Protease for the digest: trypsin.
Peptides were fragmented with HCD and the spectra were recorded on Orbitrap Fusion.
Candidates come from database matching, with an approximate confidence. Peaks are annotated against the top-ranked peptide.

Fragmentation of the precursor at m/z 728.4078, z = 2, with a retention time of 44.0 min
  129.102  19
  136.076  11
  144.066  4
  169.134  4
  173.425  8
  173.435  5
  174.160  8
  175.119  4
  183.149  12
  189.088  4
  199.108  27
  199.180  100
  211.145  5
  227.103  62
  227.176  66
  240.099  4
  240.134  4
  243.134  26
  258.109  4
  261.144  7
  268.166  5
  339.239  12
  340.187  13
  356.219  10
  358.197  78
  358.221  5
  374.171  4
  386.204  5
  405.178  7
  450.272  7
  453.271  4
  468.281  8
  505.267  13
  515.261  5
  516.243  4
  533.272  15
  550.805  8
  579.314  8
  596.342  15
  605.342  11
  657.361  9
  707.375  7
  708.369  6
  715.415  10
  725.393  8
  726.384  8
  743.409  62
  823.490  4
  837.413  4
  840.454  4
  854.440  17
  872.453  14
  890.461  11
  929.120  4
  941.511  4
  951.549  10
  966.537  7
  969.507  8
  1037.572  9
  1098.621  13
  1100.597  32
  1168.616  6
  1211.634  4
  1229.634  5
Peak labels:
y2	261.14
y3	358.20
y4	505.27
y7	890.46
y9	1100.60
y9^2+	550.81
y10	1229.63
b2	227.18
b3	356.22
b4	453.27
b7	823.49
b8	951.55
b9	1098.62
y2-H2O	243.13
y3-H2O	340.19
y7-H2O	872.45
y10-H2O	1211.63
a2	199.18
int(PI-CO)	183.15
int(EP-CO)	199.11
int(PI)	211.15
int(EP)	227.10
int(EQ-H2O)	240.10
int(EQ)	258.11
int(PIK)	339.24
int(FPE)	374.17
int(KEQ)	386.20
int(EQF)	405.18
int(EPIK)	468.28
int(KEQF)	533.27
int(PIKEQ)	596.34
int(PIKEQF)	743.41
Putative peptide: LLEPIKEQFPEI [99%]
Mods: none | Elemental formula: C69H110N14O20 | Precursor mass error: -0.7 ppm | Termini: one end was not made by the enzyme | Stretches of unproven order: K6-E7, E11-I12